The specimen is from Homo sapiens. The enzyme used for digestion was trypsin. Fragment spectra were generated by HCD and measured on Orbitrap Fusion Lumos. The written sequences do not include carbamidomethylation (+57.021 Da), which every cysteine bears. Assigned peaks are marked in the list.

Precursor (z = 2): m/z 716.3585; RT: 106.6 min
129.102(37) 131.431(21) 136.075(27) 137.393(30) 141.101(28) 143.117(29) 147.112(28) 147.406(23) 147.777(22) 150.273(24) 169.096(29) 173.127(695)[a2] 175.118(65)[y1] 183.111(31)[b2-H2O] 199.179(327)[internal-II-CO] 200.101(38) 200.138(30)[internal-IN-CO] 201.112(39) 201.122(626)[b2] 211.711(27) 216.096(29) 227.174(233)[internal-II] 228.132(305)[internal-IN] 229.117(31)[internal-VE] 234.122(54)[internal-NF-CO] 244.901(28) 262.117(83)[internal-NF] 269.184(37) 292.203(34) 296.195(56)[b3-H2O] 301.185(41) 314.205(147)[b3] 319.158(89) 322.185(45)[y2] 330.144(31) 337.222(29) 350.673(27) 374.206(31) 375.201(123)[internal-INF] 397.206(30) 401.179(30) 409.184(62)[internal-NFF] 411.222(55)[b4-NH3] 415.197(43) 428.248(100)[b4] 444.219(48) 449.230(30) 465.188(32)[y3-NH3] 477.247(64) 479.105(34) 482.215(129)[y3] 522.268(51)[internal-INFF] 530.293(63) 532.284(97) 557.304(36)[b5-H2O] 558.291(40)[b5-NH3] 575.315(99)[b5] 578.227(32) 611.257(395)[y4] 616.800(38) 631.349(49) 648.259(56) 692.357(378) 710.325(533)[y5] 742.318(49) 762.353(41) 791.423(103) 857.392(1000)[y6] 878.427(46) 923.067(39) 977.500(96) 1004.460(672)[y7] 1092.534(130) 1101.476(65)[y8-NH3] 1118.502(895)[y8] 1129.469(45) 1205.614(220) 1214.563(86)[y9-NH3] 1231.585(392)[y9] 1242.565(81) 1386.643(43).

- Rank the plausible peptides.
  SIINFFVECFR (confidence 99%)